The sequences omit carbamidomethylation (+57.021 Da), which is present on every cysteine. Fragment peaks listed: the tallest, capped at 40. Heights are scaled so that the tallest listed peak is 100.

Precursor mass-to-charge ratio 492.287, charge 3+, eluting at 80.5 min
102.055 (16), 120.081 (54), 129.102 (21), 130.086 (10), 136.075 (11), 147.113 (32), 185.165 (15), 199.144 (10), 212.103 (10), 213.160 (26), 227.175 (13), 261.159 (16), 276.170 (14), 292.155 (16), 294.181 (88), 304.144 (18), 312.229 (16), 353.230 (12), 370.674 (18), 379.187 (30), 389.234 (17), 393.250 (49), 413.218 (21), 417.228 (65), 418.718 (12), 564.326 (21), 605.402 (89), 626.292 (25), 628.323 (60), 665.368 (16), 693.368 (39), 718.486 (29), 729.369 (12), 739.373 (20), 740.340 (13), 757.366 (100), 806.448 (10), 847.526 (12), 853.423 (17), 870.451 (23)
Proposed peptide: M[Oxidation]RLPNELLVVFK - firm
PTMs: oxidation on M1
Chemical formula: C68H115N17O17S
Calculated mass: 1473.8378 Da
Explained intensity: 87%
Bonds covered: 8 of 11
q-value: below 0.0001
From protein: Myosin H (TGME49_243250, A0A125YQD4)
Location: 591-602
Order not fixed by the main ion series: M1-R2, P4-N5, L8-V9
Peaks accounted for: 147.113: y1; 294.181: y2; 393.250: y3; 605.402: y5; 718.486: y6; 847.526: y7; 304.144: b2; 417.228: b3; 628.323: b5; 757.366: b6; 379.187: b6++; 870.451: b7; 129.102: y1-H2O; 130.086: y1-NH3; 276.170: y2-H2O; 353.230: b3-CH4SO; 564.326: b5-CH4SO; 693.368: b6-CH4SO; 740.340: b6-NH3; 370.674: b6-NH3++; 806.448: b7-CH4SO; 853.423: b7-NH3; 389.234: a3; 729.369: a6; 185.165: internal-LV-CO; 199.144: internal-VV; 212.103: internal-PN; 213.160: internal-LV; 227.175: internal-LL; 312.229: internal-LVV; 102.055: Imm-E; 120.081: Imm-F

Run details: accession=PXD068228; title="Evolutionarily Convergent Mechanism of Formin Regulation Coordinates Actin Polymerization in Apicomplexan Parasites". This sample is of Toxoplasma gondii ME49 origin. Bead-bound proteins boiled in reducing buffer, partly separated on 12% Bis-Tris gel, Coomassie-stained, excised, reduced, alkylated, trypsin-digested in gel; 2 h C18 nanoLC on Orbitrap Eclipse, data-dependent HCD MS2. Sample conditions: strain: ME49; extract: in-gel tryptic digest. Proteolysis was carried out with trypsin. These spectra were measured on Orbitrap Eclipse.